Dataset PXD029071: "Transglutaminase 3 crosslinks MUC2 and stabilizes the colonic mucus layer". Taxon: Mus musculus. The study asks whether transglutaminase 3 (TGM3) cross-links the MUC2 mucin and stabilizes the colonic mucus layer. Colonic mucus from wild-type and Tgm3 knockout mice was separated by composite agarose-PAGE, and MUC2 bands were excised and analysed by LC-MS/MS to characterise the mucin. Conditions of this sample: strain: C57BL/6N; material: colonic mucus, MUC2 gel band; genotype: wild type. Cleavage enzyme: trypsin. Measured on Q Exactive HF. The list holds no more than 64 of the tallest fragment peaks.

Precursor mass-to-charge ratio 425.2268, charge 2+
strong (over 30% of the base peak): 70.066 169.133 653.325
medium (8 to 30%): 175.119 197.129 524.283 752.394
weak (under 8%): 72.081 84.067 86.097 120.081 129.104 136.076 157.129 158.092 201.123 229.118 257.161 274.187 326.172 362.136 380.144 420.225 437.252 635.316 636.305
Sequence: PVESYVR
Confidence: confident, 99%
Mods: none | Calculated mass: 848.4392 Da | Matched intensity: 97% | Bonds covered: 6 of 6 | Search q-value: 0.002 | Species: Mus musculus | Specificity: one end was not made by the enzyme
Fragment annotation: {"70.066": "imm(P)", "72.081": "imm(V)", "136.076": "imm(Y)", "158.092": "y1-NH3", "169.133": "a2", "175.119": "y1", "197.129": "b2", "201.123": "VE-CO internal", "229.118": "VE internal", "257.161": "y2-NH3", "274.187": "y2", "326.172": "b3", "362.136": "ESY-H2O internal", "380.144": "ESY internal", "420.225": "y3-NH3", "437.252": "y3", "524.283": "y4", "635.316": "y5-H2O", "636.305": "y5-NH3", "653.325": "y5", "752.394": "y6"}